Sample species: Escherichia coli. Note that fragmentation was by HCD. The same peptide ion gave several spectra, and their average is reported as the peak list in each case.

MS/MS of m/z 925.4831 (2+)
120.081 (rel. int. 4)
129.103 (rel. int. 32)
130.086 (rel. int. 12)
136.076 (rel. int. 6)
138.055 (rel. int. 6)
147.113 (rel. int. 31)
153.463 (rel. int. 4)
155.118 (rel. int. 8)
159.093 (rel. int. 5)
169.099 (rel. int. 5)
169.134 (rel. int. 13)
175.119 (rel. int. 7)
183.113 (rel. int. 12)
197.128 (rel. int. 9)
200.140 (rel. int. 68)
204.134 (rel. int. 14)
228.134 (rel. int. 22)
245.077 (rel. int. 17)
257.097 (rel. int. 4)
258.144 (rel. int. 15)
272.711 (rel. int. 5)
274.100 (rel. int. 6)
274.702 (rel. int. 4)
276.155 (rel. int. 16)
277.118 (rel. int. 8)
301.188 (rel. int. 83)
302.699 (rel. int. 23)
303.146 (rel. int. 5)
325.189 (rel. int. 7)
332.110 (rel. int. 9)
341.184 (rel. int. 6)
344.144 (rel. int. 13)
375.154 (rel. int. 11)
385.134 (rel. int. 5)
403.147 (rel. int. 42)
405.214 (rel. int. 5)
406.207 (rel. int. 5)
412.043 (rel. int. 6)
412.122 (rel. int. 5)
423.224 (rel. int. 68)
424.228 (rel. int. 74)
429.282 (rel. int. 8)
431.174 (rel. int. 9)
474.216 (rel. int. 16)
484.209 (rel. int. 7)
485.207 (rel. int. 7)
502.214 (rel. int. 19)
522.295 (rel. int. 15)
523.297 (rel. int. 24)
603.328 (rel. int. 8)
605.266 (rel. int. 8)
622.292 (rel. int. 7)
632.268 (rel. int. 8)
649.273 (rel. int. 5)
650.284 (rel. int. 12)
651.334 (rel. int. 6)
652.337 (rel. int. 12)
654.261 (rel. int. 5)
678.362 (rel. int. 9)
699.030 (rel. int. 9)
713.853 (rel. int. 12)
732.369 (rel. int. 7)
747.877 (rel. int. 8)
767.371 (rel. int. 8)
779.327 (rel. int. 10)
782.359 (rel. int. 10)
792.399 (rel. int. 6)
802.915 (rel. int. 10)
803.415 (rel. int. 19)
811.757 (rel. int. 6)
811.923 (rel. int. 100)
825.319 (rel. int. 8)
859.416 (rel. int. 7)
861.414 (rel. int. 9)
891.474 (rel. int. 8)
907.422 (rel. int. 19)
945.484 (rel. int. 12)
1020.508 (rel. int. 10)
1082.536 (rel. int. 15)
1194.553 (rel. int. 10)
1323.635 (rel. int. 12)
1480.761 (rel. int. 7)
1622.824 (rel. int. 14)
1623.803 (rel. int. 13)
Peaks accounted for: 147.113 [y1 +K], 204.134 [y2 +G], 301.188 [y3 +P], 429.282 [y4 +K], 603.328 [y5 +M(carb)], 732.369 [y6 +E], 945.484 [y8 +NV], 1082.536 [y9 +H], 713.853 [y13^2], 1622.824 [y15 +PV], 811.923 [y15^2], 228.134 [b2 +NI], 325.189 [b3 +P], 129.103 [y1-H2O], 130.086 [y1-NH3], 802.915 [y15-H2O^2], 803.415 [y15-NH3^2], 651.334 [b7-H2O], 652.337 [b7-NH3], 200.140 [a2], 341.184 [int PVGS], 1623.803 [y15 iso1]
Match: NIPVGSTVHNVEM(carb)KPGK (secure)
Modified residues: carbamylation on M13 | Chemical formula: C79H132N24O25S | Calculated monoisotopic mass: 1848.9516 Da | Explained intensity: 41% | Order taken from the database: N1-I2, G5-V8, N10-V11